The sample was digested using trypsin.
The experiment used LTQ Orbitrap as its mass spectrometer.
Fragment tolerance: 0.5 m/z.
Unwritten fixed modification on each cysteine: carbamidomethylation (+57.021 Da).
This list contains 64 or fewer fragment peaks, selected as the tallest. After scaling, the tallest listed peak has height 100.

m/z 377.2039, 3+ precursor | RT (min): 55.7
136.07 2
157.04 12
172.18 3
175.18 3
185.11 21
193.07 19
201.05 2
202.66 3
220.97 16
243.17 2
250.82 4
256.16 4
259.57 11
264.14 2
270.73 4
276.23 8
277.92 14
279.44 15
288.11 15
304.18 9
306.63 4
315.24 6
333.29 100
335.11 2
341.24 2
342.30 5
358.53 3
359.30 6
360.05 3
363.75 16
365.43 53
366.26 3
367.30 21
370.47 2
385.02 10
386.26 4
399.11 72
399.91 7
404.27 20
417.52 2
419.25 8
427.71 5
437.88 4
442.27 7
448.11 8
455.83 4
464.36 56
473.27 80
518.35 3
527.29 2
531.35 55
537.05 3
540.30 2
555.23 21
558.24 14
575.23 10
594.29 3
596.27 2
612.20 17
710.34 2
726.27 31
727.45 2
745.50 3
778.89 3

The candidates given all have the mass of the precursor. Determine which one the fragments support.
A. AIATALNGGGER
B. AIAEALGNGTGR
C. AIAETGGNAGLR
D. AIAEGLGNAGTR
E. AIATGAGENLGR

D
Matches (b and y ions) = 6 for A, 9 for B, 8 for C, 19 for D and 6 for E.

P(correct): 99%
Fragment assignments:
157.04: a(2) or y(1)-H2O
175.18: y(1)
185.11: b(2)
193.07: b(4) 2+
256.16: b(3)
259.57: y(5) 2+
276.23: y(2)
277.92: b(6) 2+
288.11: y(6) 2+
306.63: b(7) 2+
333.29: y(3)
363.75: b(8) 2+
385.02: b(4)
399.11: b(9) 2+
404.27: y(4)
427.71: b(10) 2+
437.88: y(9) 2+
442.27: b(5)
464.36: y(10)-H2O 2+
473.27: y(10) 2+
518.35: y(5)
555.23: b(6)
558.24: y(6)-NH3
575.23: y(6)
594.29: b(7)-H2O
612.20: b(7)
726.27: b(8)
727.45: b(8) 13C
745.50: y(8)